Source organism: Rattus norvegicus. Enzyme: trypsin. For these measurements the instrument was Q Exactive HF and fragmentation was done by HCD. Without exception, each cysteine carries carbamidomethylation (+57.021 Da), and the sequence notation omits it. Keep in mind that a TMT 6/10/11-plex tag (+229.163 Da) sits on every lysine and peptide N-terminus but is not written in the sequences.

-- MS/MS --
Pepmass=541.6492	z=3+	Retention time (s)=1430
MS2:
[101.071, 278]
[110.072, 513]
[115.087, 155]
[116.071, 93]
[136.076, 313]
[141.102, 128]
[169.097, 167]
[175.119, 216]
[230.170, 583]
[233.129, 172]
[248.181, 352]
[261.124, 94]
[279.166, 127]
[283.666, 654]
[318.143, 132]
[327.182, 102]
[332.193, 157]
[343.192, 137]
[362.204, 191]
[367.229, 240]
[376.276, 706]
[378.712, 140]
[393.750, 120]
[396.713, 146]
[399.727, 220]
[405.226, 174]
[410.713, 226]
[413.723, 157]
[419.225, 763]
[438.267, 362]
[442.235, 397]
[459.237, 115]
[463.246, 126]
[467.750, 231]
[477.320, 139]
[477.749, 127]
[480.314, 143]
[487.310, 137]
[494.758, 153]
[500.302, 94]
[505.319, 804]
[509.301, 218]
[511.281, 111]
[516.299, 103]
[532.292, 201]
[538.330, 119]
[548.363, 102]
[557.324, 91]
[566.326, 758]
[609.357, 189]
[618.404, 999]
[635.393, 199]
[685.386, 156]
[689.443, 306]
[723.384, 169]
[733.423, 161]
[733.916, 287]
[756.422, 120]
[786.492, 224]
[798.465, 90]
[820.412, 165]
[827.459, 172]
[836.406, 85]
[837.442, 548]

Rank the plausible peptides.
HLENNPALEK
Match confidence: 99%

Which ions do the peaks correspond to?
[(110.07, "Imm-H"), (141.10, "internal PA-CO"), (169.10, "internal PA"), (230.17, "cleaved tag"), (362.20, "b4²⁺"), (367.23, "b1"), (376.28, "y1"), (393.75, "y5²⁺"), (410.71, "b5-NH3²⁺"), (419.23, "b5²⁺"), (459.24, "b6-NH3²⁺"), (467.75, "b6²⁺"), (480.31, "b2"), (487.31, "y2-H2O"), (494.76, "b7-NH3²⁺"), (505.32, "y2"), (609.36, "b3"), (618.40, "y3"), (689.44, "y4"), (786.49, "y5"), (820.41, "b5-NH3"), (837.44, "b5")]

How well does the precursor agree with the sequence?
m/z calculated: 541.6471. Resulting error: +4.0 ppm.

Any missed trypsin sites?
There are none.

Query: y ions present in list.
y1, y2, y3, y4 and y5.

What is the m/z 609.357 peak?
The peak at m/z 609.357 is assigned to b3, which represents the first 3 residues (HLE), charge 1+.